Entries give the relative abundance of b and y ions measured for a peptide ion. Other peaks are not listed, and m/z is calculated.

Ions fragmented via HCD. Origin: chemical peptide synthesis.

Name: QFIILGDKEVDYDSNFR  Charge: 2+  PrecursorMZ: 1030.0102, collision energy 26
mass: 389.218 RelativeIntensity: 100 label: b(3)
mass: 801.353 RelativeIntensity: 96 label: y(6)
mass: 523.262 RelativeIntensity: 90 label: y(4)
mass: 1444.634 RelativeIntensity: 84 label: y(12)
mass: 502.302 RelativeIntensity: 68 label: b(4)
mass: 916.380 RelativeIntensity: 51 label: y(7)
mass: 276.134 RelativeIntensity: 46 label: b(2)
mass: 835.905 RelativeIntensity: 45 label: y(14)^2
mass: 892.447 RelativeIntensity: 43 label: y(15)^2
mass: 1557.718 RelativeIntensity: 38 label: y(13)
mass: 1258.668 RelativeIntensity: 37 label: b(11)
mass: 1144.491 RelativeIntensity: 32 label: y(9)
mass: 615.386 RelativeIntensity: 31 label: b(5)
mass: 1272.585 RelativeIntensity: 30 label: y(10)
mass: 1015.448 RelativeIntensity: 29 label: y(8)
mass: 787.435 RelativeIntensity: 23 label: b(7)
mass: 779.363 RelativeIntensity: 21 label: y(13)^2
mass: 1536.758 RelativeIntensity: 17 label: b(13)
mass: 1044.572 RelativeIntensity: 16 label: b(9)
mass: 1143.641 RelativeIntensity: 15 label: b(10)
mass: 965.981 RelativeIntensity: 11 label: y(16)^2
mass: 175.119 RelativeIntensity: 7 label: y(1)
mass: 1387.612 RelativeIntensity: 7 label: y(11)
mass: 1670.802 RelativeIntensity: 7 label: y(14)
mass: 638.289 RelativeIntensity: 6 label: y(5)
mass: 722.821 RelativeIntensity: 5 label: y(12)^2
mass: 915.530 RelativeIntensity: 5 label: b(8)

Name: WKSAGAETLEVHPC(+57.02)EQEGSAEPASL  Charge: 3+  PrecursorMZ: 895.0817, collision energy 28
mass: 387.224 RelativeIntensity: 100 label: y(4)
mass: 1149.011 RelativeIntensity: 41 label: b(21)^2
mass: 219.134 RelativeIntensity: 38 label: y(2)
mass: 1084.489 RelativeIntensity: 12 label: b(20)^2
mass: 315.182 RelativeIntensity: 11 label: b(2)
mass: 1048.971 RelativeIntensity: 9 label: b(19)^2
mass: 976.944 RelativeIntensity: 9 label: b(17)^2
mass: 1309.654 RelativeIntensity: 9 label: b(12)
mass: 977.447 RelativeIntensity: 7 label: y(18)^2
mass: 912.423 RelativeIntensity: 7 label: b(16)^2
mass: 110.071 RelativeIntensity: 7 label: imm(H)
mass: 132.102 RelativeIntensity: 7 label: y(1)
mass: 290.171 RelativeIntensity: 6 label: y(3)
mass: 1005.455 RelativeIntensity: 6 label: b(18)^2
mass: 848.393 RelativeIntensity: 5 label: b(15)^2
mass: 1172.595 RelativeIntensity: 5 label: b(11)
mass: 1141.516 RelativeIntensity: 4 label: y(22)^2
mass: 402.214 RelativeIntensity: 4 label: b(3)
mass: 944.484 RelativeIntensity: 3 label: b(9)
mass: 1073.526 RelativeIntensity: 3 label: b(10)
mass: 1233.056 RelativeIntensity: 3 label: b(23)^2
mass: 831.400 RelativeIntensity: 3 label: b(8)
mass: 601.309 RelativeIntensity: 3 label: b(6)
mass: 516.266 RelativeIntensity: 3 label: y(5)
mass: 730.352 RelativeIntensity: 3 label: b(7)
mass: 1695.780 RelativeIntensity: 2 label: b(15)
mass: 731.357 RelativeIntensity: 2 label: y(8)
mass: 473.251 RelativeIntensity: 2 label: b(4)
mass: 530.272 RelativeIntensity: 2 label: b(5)
mass: 655.330 RelativeIntensity: 1 label: b(12)^2
mass: 1117.501 RelativeIntensity: 1 label: y(11)
mass: 783.872 RelativeIntensity: 1 label: b(14)^2
mass: 537.267 RelativeIntensity: 1 label: b(10)^2

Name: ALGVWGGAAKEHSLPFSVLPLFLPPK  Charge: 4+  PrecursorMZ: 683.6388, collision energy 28
mass: 811.508 RelativeIntensity: 100 label: y(7)
mass: 341.218 RelativeIntensity: 63 label: y(3)
mass: 406.257 RelativeIntensity: 41 label: y(7)^2
mass: 904.478 RelativeIntensity: 35 label: b(18)^2
mass: 854.944 RelativeIntensity: 24 label: b(17)^2
mass: 601.371 RelativeIntensity: 14 label: y(5)
mass: 961.020 RelativeIntensity: 12 label: b(19)^2
mass: 714.455 RelativeIntensity: 8 label: y(6)
mass: 242.150 RelativeIntensity: 8 label: b(3)
mass: 689.367 RelativeIntensity: 7 label: b(14)^2
mass: 527.298 RelativeIntensity: 7 label: b(5)
mass: 454.302 RelativeIntensity: 6 label: y(4)
mass: 924.592 RelativeIntensity: 6 label: y(8)
mass: 462.799 RelativeIntensity: 6 label: y(8)^2
mass: 185.128 RelativeIntensity: 5 label: b(2)
mass: 1377.727 RelativeIntensity: 5 label: b(14)
mass: 641.341 RelativeIntensity: 5 label: b(7)
mass: 244.166 RelativeIntensity: 5 label: y(2)
mass: 783.415 RelativeIntensity: 3 label: b(9)
mass: 584.319 RelativeIntensity: 3 label: b(6)
mass: 911.510 RelativeIntensity: 2 label: b(10)
mass: 147.113 RelativeIntensity: 2 label: y(1)
mass: 712.378 RelativeIntensity: 2 label: b(8)
mass: 570.298 RelativeIntensity: 2 label: b(17)^3
mass: 632.825 RelativeIntensity: 2 label: b(13)^2
mass: 1066.089 RelativeIntensity: 2 label: b(21)^2
mass: 911.019 RelativeIntensity: 2 label: y(16)^2
mass: 1354.813 RelativeIntensity: 1 label: y(12)

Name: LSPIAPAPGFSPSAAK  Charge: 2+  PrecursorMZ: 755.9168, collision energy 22
mass: 655.859 RelativeIntensity: 100 label: y(14)^2
mass: 482.297 RelativeIntensity: 58 label: b(5)
mass: 1029.536 RelativeIntensity: 53 label: y(11)
mass: 550.790 RelativeIntensity: 10 label: y(12)^2
mass: 411.260 RelativeIntensity: 9 label: b(4)
mass: 861.446 RelativeIntensity: 9 label: y(9)
mass: 1100.573 RelativeIntensity: 9 label: y(12)
mass: 650.387 RelativeIntensity: 5 label: b(7)
mass: 515.272 RelativeIntensity: 5 label: y(11)^2
mass: 699.375 RelativeIntensity: 5 label: y(15)^2
mass: 298.176 RelativeIntensity: 5 label: b(3)
mass: 473.272 RelativeIntensity: 2 label: y(5)
mass: 201.123 RelativeIntensity: 2 label: b(2)
mass: 560.304 RelativeIntensity: 2 label: y(6)
mass: 932.484 RelativeIntensity: 1 label: y(10)
mass: 579.350 RelativeIntensity: 1 label: b(6)
mass: 431.227 RelativeIntensity: 1 label: y(9)^2
mass: 1213.658 RelativeIntensity: 1 label: y(13)
mass: 1310.710 RelativeIntensity: 1 label: y(14)
mass: 218.150 RelativeIntensity: 1 label: y(2)
mass: 147.113 RelativeIntensity: 1 label: y(1)
mass: 951.530 RelativeIntensity: 1 label: b(10)
mass: 1038.562 RelativeIntensity: 1 label: b(11)
mass: 466.745 RelativeIntensity: 1 label: y(10)^2
mass: 764.394 RelativeIntensity: 1 label: y(8)
mass: 1364.721 RelativeIntensity: 1 label: b(15)
mass: 707.372 RelativeIntensity: 1 label: y(7)
mass: 289.187 RelativeIntensity: 1 label: y(3)
mass: 607.332 RelativeIntensity: 1 label: y(13)^2
mass: 1293.684 RelativeIntensity: 1 label: b(14)
mass: 376.219 RelativeIntensity: 1 label: y(4)

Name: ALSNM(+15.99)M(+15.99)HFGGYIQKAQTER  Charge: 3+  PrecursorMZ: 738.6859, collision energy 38
mass: 604.305 RelativeIntensity: 100 label: y(5)
mass: 732.400 RelativeIntensity: 69 label: y(6)
mass: 175.119 RelativeIntensity: 60 label: y(1)
mass: 860.458 RelativeIntensity: 55 label: y(7)
mass: 1250.649 RelativeIntensity: 35 label: y(11)
mass: 185.128 RelativeIntensity: 34 label: b(2)
mass: 533.268 RelativeIntensity: 25 label: y(4)
mass: 1397.717 RelativeIntensity: 19 label: y(12)
mass: 973.543 RelativeIntensity: 10 label: y(8)
mass: 767.892 RelativeIntensity: 10 label: y(13)^2
mass: 699.362 RelativeIntensity: 9 label: y(12)^2
mass: 366.704 RelativeIntensity: 8 label: y(6)^2
mass: 405.209 RelativeIntensity: 5 label: y(3)

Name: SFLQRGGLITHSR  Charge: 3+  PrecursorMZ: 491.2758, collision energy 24
mass: 619.360 RelativeIntensity: 100 label: y(11)^2
mass: 500.258 RelativeIntensity: 25 label: y(4)
mass: 562.818 RelativeIntensity: 20 label: y(10)^2
mass: 859.478 RelativeIntensity: 16 label: b(8)
mass: 235.108 RelativeIntensity: 15 label: b(2)
mass: 399.210 RelativeIntensity: 9 label: y(3)
mass: 307.174 RelativeIntensity: 7 label: y(5)^2
mass: 613.342 RelativeIntensity: 7 label: y(5)
mass: 250.632 RelativeIntensity: 6 label: y(4)^2
mass: 692.894 RelativeIntensity: 5 label: y(12)^2
mass: 746.394 RelativeIntensity: 4 label: b(7)
mass: 498.789 RelativeIntensity: 4 label: y(9)^2
mass: 430.243 RelativeIntensity: 4 label: b(8)^2
mass: 175.119 RelativeIntensity: 4 label: y(1)
mass: 972.562 RelativeIntensity: 3 label: b(9)
mass: 262.151 RelativeIntensity: 2 label: y(2)
mass: 200.109 RelativeIntensity: 2 label: y(3)^2
mass: 537.309 RelativeIntensity: 2 label: b(10)^2
mass: 486.785 RelativeIntensity: 2 label: b(9)^2
mass: 348.192 RelativeIntensity: 1 label: b(3)
mass: 1073.610 RelativeIntensity: 1 label: b(10)
mass: 363.716 RelativeIntensity: 1 label: y(6)^2
mass: 605.838 RelativeIntensity: 1 label: b(11)^2
mass: 373.701 RelativeIntensity: 1 label: b(7)^2
mass: 726.426 RelativeIntensity: 1 label: y(6)
mass: 649.354 RelativeIntensity: 1 label: b(12)^2
mass: 632.352 RelativeIntensity: 1 label: b(5)
mass: 689.373 RelativeIntensity: 1 label: b(6)
mass: 840.469 RelativeIntensity: 1 label: y(8)
mass: 420.738 RelativeIntensity: 1 label: y(8)^2

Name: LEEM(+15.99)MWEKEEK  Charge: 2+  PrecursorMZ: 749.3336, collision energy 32
mass: 243.134 RelativeIntensity: 100 label: b(2)
mass: 848.415 RelativeIntensity: 67 label: y(6)
mass: 979.455 RelativeIntensity: 61 label: y(7)
mass: 533.293 RelativeIntensity: 51 label: y(4)
mass: 662.336 RelativeIntensity: 51 label: y(5)
mass: 147.113 RelativeIntensity: 41 label: y(1)
mass: 628.270 RelativeIntensity: 40 label: y(9)^2
mass: 276.155 RelativeIntensity: 39 label: y(2)
mass: 372.177 RelativeIntensity: 27 label: b(3)
mass: 1255.533 RelativeIntensity: 26 label: y(9)
mass: 692.792 RelativeIntensity: 25 label: y(10)^2
mass: 1126.491 RelativeIntensity: 25 label: y(8)
mass: 563.749 RelativeIntensity: 16 label: y(8)^2
mass: 405.198 RelativeIntensity: 16 label: y(3)
mass: 1384.576 RelativeIntensity: 13 label: y(10)
mass: 1222.512 RelativeIntensity: 10 label: b(9)
mass: 519.212 RelativeIntensity: 8 label: b(4)

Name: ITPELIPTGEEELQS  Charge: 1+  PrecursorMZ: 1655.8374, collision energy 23
mass: 989.442 RelativeIntensity: 100 label: y(9)
mass: 1441.706 RelativeIntensity: 21 label: y(13)
mass: 667.403 RelativeIntensity: 12 label: b(6)
mass: 1550.795 RelativeIntensity: 12 label: b(14)
mass: 1422.736 RelativeIntensity: 11 label: b(13)
mass: 1102.526 RelativeIntensity: 7 label: y(10)
mass: 1309.652 RelativeIntensity: 6 label: b(12)
mass: 554.318 RelativeIntensity: 4 label: b(5)
mass: 1180.610 RelativeIntensity: 4 label: b(11)
mass: 1051.567 RelativeIntensity: 4 label: b(10)
mass: 1215.610 RelativeIntensity: 2 label: y(11)
mass: 865.503 RelativeIntensity: 2 label: b(8)
mass: 922.524 RelativeIntensity: 1 label: b(9)
mass: 764.455 RelativeIntensity: 1 label: b(7)
mass: 791.342 RelativeIntensity: 1 label: y(7)
mass: 1542.753 RelativeIntensity: 1 label: y(14)
mass: 441.234 RelativeIntensity: 1 label: b(4)
mass: 605.278 RelativeIntensity: 1 label: y(5)
mass: 312.192 RelativeIntensity: 1 label: b(3)

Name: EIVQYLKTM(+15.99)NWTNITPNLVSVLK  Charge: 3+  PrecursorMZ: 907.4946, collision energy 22
mass: 970.593 RelativeIntensity: 100 label: y(9)
mass: 869.545 RelativeIntensity: 89 label: y(8)
mass: 875.945 RelativeIntensity: 79 label: b(14)^2
mass: 1197.720 RelativeIntensity: 41 label: y(11)
mass: 926.469 RelativeIntensity: 32 label: b(15)^2
mass: 1298.768 RelativeIntensity: 27 label: y(12)
mass: 1239.675 RelativeIntensity: 24 label: y(21)^2
mass: 819.403 RelativeIntensity: 23 label: b(13)^2
mass: 1083.677 RelativeIntensity: 23 label: y(10)
mass: 1190.141 RelativeIntensity: 21 label: y(20)^2
mass: 1126.111 RelativeIntensity: 20 label: y(19)^2
mass: 762.382 RelativeIntensity: 17 label: b(12)^2
mass: 711.858 RelativeIntensity: 16 label: b(11)^2
mass: 746.408 RelativeIntensity: 16 label: b(6)
mass: 988.038 RelativeIntensity: 15 label: y(17)^2
mass: 1044.580 RelativeIntensity: 14 label: y(18)^2
mass: 633.324 RelativeIntensity: 13 label: b(5)
mass: 435.276 RelativeIntensity: 12 label: y(8)^2
mass: 342.202 RelativeIntensity: 11 label: b(3)
mass: 485.800 RelativeIntensity: 10 label: y(9)^2
mass: 470.261 RelativeIntensity: 10 label: b(4)
mass: 1422.709 RelativeIntensity: 9 label: b(11)
mass: 446.297 RelativeIntensity: 9 label: y(4)
mass: 1236.629 RelativeIntensity: 7 label: b(10)
mass: 649.888 RelativeIntensity: 7 label: y(12)^2
mass: 243.134 RelativeIntensity: 7 label: b(2)
mass: 260.197 RelativeIntensity: 6 label: y(2)
mass: 742.927 RelativeIntensity: 5 label: y(13)^2
mass: 147.113 RelativeIntensity: 5 label: y(1)
mass: 599.364 RelativeIntensity: 5 label: y(11)^2
mass: 618.818 RelativeIntensity: 4 label: b(10)^2
mass: 1181.609 RelativeIntensity: 4 label: b(20)^2
mass: 874.503 RelativeIntensity: 4 label: b(7)
mass: 1138.093 RelativeIntensity: 4 label: b(19)^2
mass: 1287.685 RelativeIntensity: 4 label: b(22)^2
mass: 1750.883 RelativeIntensity: 3 label: b(14)
mass: 542.342 RelativeIntensity: 3 label: y(10)^2

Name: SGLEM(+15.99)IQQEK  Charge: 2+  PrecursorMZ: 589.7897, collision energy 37
mass: 258.145 RelativeIntensity: 100 label: b(3)
mass: 387.187 RelativeIntensity: 96 label: b(4)
mass: 645.357 RelativeIntensity: 82 label: y(5)
mass: 532.273 RelativeIntensity: 66 label: y(4)
mass: 404.214 RelativeIntensity: 57 label: y(3)
mass: 792.392 RelativeIntensity: 53 label: y(6)
mass: 147.113 RelativeIntensity: 44 label: y(1)
mass: 921.435 RelativeIntensity: 41 label: y(7)
mass: 276.155 RelativeIntensity: 31 label: y(2)
mass: 145.061 RelativeIntensity: 29 label: b(2)
mass: 903.424 RelativeIntensity: 17 label: b(8)
mass: 534.223 RelativeIntensity: 15 label: b(5)
mass: 775.365 RelativeIntensity: 7 label: b(7)
mass: 647.307 RelativeIntensity: 6 label: b(6)
mass: 396.700 RelativeIntensity: 4 label: y(6)^2
mass: 1034.519 RelativeIntensity: 3 label: y(8)
mass: 461.221 RelativeIntensity: 3 label: y(7)^2
mass: 1091.540 RelativeIntensity: 1 label: y(9)
mass: 517.763 RelativeIntensity: 1 label: y(8)^2
mass: 546.274 RelativeIntensity: 1 label: y(9)^2

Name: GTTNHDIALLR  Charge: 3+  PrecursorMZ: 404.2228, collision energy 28
mass: 472.324 RelativeIntensity: 100 label: y(4)
mass: 526.796 RelativeIntensity: 91 label: y(9)^2
mass: 419.251 RelativeIntensity: 64 label: y(7)^2
mass: 401.287 RelativeIntensity: 54 label: y(3)
mass: 288.203 RelativeIntensity: 40 label: y(2)
mass: 700.435 RelativeIntensity: 35 label: y(6)
mass: 476.272 RelativeIntensity: 30 label: y(8)^2
mass: 159.076 RelativeIntensity: 30 label: b(2)
mass: 175.119 RelativeIntensity: 30 label: y(1)
mass: 585.408 RelativeIntensity: 30 label: y(5)
mass: 837.494 RelativeIntensity: 12 label: y(7)
mass: 236.666 RelativeIntensity: 6 label: y(4)^2
mass: 626.253 RelativeIntensity: 6 label: b(6)

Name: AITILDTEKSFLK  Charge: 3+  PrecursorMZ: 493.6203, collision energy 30
mass: 647.866 RelativeIntensity: 100 label: y(11)^2
mass: 540.800 RelativeIntensity: 86 label: y(9)^2
mass: 1080.594 RelativeIntensity: 63 label: y(9)
mass: 185.128 RelativeIntensity: 60 label: b(2)
mass: 967.509 RelativeIntensity: 43 label: y(8)
mass: 597.342 RelativeIntensity: 26 label: y(10)^2
mass: 494.297 RelativeIntensity: 26 label: y(4)
mass: 147.113 RelativeIntensity: 22 label: y(1)
mass: 852.483 RelativeIntensity: 19 label: y(7)
mass: 484.258 RelativeIntensity: 12 label: y(8)^2
mass: 493.282 RelativeIntensity: 11 label: b(9)^2
mass: 426.745 RelativeIntensity: 11 label: y(7)^2
mass: 622.392 RelativeIntensity: 11 label: y(5)
mass: 260.197 RelativeIntensity: 8 label: y(2)
mass: 751.435 RelativeIntensity: 7 label: y(6)
mass: 286.176 RelativeIntensity: 6 label: b(3)
mass: 704.408 RelativeIntensity: 3 label: y(12)^2
mass: 407.265 RelativeIntensity: 2 label: y(3)
mass: 1193.678 RelativeIntensity: 2 label: y(10)
mass: 610.332 RelativeIntensity: 1 label: b(11)^2